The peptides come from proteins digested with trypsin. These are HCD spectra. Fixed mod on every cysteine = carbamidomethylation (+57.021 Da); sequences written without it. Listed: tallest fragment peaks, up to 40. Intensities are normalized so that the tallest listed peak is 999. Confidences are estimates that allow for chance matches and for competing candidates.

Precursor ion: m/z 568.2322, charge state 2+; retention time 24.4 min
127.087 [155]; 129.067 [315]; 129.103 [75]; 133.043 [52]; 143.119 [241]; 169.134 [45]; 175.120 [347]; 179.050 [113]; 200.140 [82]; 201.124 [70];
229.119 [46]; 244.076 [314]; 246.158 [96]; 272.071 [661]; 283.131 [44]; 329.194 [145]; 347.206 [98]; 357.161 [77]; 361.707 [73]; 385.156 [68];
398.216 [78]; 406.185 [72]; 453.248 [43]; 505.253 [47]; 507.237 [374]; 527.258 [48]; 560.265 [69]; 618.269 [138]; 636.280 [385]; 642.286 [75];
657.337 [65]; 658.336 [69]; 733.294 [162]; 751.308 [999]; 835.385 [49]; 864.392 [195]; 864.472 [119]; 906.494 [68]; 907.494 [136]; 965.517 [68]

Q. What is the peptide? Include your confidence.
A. [Gln->pyro-Glu]-QCIDECTAR
Confidence in the match: 99%
Other contenders: none

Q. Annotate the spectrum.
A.
133.04: C(cam) immonium
175.12: y1
201.12: int. ID-CO
229.12: int. ID
244.08: a2
246.16: y2
272.07: b2
329.19: y3-H2O
347.21: y3
357.16: a3
385.16: b3
507.24: y4
618.27: y5-H2O
636.28: y5
733.29: y6-H2O
751.31: y6
864.39: y7

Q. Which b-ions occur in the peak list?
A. b2 and b3.

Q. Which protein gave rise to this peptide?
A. LYR motif-containing protein 1 (LYRM1, O43325), residues 62 to 70.